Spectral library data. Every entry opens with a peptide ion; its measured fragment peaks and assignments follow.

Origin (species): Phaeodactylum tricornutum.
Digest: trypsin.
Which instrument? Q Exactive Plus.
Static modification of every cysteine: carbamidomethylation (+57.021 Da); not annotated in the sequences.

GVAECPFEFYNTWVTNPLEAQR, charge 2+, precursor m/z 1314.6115
181.097 10
201.087 14 internal-AE
201.123 10 internal-VT
211.143 9 internal-PL
214.119 8
217.133 11 internal-PF-CO
228.134 39 b(3)+
238.235 7
242.148 9
245.127 8 internal-PF
245.175 8
270.109 7
271.444 7
284.124 13
303.174 8 y(2)+
311.169 8
354.693 8
357.176 34 b(4)+
361.117 30 internal-AEC
370.149 8
373.183 11
374.169 17 internal-PFE
374.211 39 y(3)+
405.155 8 internal-CPF
411.226 10
503.256 17 y(4)+
517.206 8 b(5)+
521.240 14 internal-PFEF
525.275 8
655.271 11
702.301 10
713.395 100 y(6)+
746.387 8
748.145 8
756.354 11
810.406 10 y(7)-NH3+
827.433 37 y(7)+
867.399 7
928.487 69 y(8)+
929.478 38
954.485 9
1027.543 42 y(9)+
1028.547 55
1048.507 10
1082.510 10
1171.632 10
1213.621 38 y(10)+
1262.622 10
1297.645 14 y(11)-NH3+
1404.607 9
1411.691 33 y(12)-NH3+
1428.708 43 y(12)+
1429.729 61
1430.709 11
1470.747 13
1509.712 10
1576.751 10
1591.780 41 y(13)+
1592.787 65 y(13)+ 13C
1738.840 17 y(14)+
1739.865 89
1868.885 14
2111.989 11 y(17)+
2113.022 80
Chance of being right: 0.99

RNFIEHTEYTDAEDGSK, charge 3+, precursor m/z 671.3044
141.065 15
143.117 23
145.060 15 internal-GS
147.112 91 y(1)+
157.060 9
159.076 20
169.060 9
171.112 10
173.092 11 internal-AE-CO
175.119 70
183.112 11
185.092 10
187.143 11
201.087 12 internal-AE
201.123 18
202.083 12
204.134 10
207.111 11
213.085 9
217.079 13 internal-TD
230.076 36
260.195 14
291.164 57 y(3)+
337.145 10
373.115 11
385.206 16
399.206 73 b(6)++
406.191 48 y(4)+
440.723 46 b(7)-H2O++
449.727 42 b(7)++
466.225 12
491.245 17
492.240 21
505.242 41 b(8)-H2O++
505.737 13 b(8)-NH3++
514.247 13 b(8)++
514.747 17 b(8)++ 13C
531.293 16 b(4)+
556.798 22
578.804 11
606.274 17 y(6)+
619.283 11
638.306 12
653.306 12
660.348 100 b(5)+
662.819 55
665.296 43 parent-H2O+++
694.811 19 b(11)-H2O++
703.812 22 b(11)++
710.326 36
773.394 11
785.323 10
797.402 20 b(6)+
821.364 11
854.439 14
861.393 12
917.441 9
941.802 10
985.413 40 y(9)+
1003.467 14
1082.435 16
1215.529 13
1436.613 11
1625.115 11
Chance of being right: 0.99

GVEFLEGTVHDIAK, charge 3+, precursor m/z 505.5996
110.071 8 imm(H)
120.081 45 imm(F)
129.102 100 a(2)+
130.086 8 y(1)-NH3+
136.075 9
143.117 5
147.112 13 y(1)+
157.097 23 b(2)+
159.076 2 internal-GT
159.091 2
173.128 2
175.118 5
177.102 13
197.128 2
199.180 2
200.138 3 y(2)-H2O+
201.123 5 y(2)-NH3+
205.097 4
215.138 7 internal-LE-CO
218.149 7 y(2)+
231.112 10
233.164 13 internal-FL-CO
234.144 2
243.132 6 internal-LE
244.108 2
244.164 3
249.122 23 internal-EF-CO
253.093 6 internal-HD
259.107 4 internal-EF-H2O
261.158 5 internal-FL
277.117 13 internal-EF
286.139 4 b(3)+
301.059 2
304.160 5
320.123 2
331.234 5 y(3)+
352.159 2 internal-VHD
366.177 3 internal-HDI
372.190 3
411.725 2 y(8)-H2O++
420.729 6 y(8)++
437.210 3 internal-HDIA
446.258 8 y(4)+
476.248 8 y(9)-H2O++
485.254 3 y(9)++
510.228 5
541.794 2 y(10)++
583.318 12 y(5)+
595.316 2
621.261 5
623.313 3
639.272 3
682.387 5 y(6)+
694.351 3
734.344 2
752.354 5
783.433 3 y(7)+
805.422 2
822.441 2 y(8)-H2O+
823.394 3
840.454 14 y(8)+
951.485 4 y(9)-H2O+
969.497 10 y(9)+
1082.580 3 y(10)+
Chance of being right: 0.99

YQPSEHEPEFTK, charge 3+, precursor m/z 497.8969
110.071 18 imm(H)
116.070 9 y(2)-NH3++
119.049 5
120.080 22 imm(F)
129.102 40 y(1)-H2O+
130.086 13 y(1)-NH3+
131.081 3
136.075 100 imm(Y)
141.102 3
143.081 7
143.117 4
147.043 5
147.112 16 y(1)+
157.097 4 internal-PS-CO
159.076 3
161.091 6
167.081 4 internal-PS-H2O
167.092 3
171.076 5
171.112 3
173.128 4
175.118 10
181.061 4
181.096 40
185.091 4 internal-PS
185.164 8
189.086 5
199.107 3 internal-EP-CO
201.122 2
202.085 3
207.110 5
227.101 5 internal-EP
230.149 4 y(2)-H2O+
234.144 3
248.159 7 y(2)+
249.097 4 internal-EH-H2O
258.075 5
267.107 7 internal-EH
275.101 7 b(2)-NH3+
292.128 8 b(2)+
296.124 3
312.191 3
374.172 3 internal-PEF
381.212 3
395.228 6 y(3)+
423.195 3
444.215 4 y(7)++
451.190 4 internal-PSEH
475.221 3
483.180 3 internal-SEHE
552.246 8
562.220 3
580.233 9 internal-PSEHE
600.779 8 y(10)++
621.321 18 y(5)+
629.287 3
691.263 2
715.333 3
732.353 4 y(6)-H2O+
739.322 4
750.365 3 y(6)+
772.355 3
806.325 3
887.425 4 y(7)+
Chance of being right: 0.99